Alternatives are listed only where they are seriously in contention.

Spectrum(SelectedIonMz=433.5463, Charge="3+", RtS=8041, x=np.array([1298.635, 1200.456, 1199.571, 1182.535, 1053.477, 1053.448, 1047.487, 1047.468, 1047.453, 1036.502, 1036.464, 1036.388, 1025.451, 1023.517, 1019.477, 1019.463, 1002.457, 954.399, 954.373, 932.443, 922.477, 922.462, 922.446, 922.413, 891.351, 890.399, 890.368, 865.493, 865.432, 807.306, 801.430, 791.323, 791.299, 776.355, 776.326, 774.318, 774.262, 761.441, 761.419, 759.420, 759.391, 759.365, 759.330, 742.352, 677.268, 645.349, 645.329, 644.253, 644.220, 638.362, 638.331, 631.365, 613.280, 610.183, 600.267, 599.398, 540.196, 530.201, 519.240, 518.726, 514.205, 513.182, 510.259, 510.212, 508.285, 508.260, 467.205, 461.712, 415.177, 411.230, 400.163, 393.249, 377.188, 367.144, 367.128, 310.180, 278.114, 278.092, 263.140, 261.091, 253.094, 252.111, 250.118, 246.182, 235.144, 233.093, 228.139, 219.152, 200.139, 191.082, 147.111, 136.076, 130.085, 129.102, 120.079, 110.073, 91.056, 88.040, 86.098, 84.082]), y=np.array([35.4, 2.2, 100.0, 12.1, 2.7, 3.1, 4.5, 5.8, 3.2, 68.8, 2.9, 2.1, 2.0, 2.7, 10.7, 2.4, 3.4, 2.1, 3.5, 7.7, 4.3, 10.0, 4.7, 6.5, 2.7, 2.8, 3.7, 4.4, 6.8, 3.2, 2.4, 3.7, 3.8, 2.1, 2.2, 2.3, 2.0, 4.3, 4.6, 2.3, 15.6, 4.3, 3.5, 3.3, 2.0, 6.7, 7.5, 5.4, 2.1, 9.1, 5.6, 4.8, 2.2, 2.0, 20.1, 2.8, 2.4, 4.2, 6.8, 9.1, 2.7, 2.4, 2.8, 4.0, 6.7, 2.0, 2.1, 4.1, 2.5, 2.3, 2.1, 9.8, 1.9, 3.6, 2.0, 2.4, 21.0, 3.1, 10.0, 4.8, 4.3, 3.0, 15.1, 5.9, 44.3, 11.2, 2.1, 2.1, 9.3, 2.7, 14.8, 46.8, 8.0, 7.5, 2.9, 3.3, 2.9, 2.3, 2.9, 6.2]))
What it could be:
* VYNYNHDFVK	0.99
Molecular formula: C61H83N15O17; Monoisotopic mass: 1297.6091 Da; Error: +6.1 ppm; Organism: Xenopus laevis; Observed mass: 1297.617 Da
Fragment matches:
ion	m/z
y1	147.111
y2	246.182
y3	393.249
y4	508.285
y5	645.329
y6	759.391
y7	922.446
y7^2+	461.712
y8	1036.502
y8^2+	518.726
y9	1199.571
y9^2+	600.267
b2	263.140
b3	377.188
b6	791.323
b8	1053.448
y1-H2O	129.102
y1-NH3	130.085
y6-NH3	742.352
y8-NH3	1019.463
y8-NH3^2+	510.212
y9-NH3	1182.535
b6-NH3	774.318
b8-NH3	1036.388
a2	235.144
a8	1025.451
p	1298.635
internal-YN-CO	250.118
internal-NH	252.111
internal-HD	253.094
internal-YN	278.114
internal-HDF	400.163
internal-YNH	415.177
internal-NHDF	514.205
internal-YNHD	530.201
immonium K-NH3	84.082
immonium D	88.040
immonium H	110.073
immonium F	120.079
immonium Y	136.076

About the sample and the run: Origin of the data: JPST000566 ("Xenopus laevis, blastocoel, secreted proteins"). Biological source: Xenopus laevis. The proteins underwent trypsin digestion.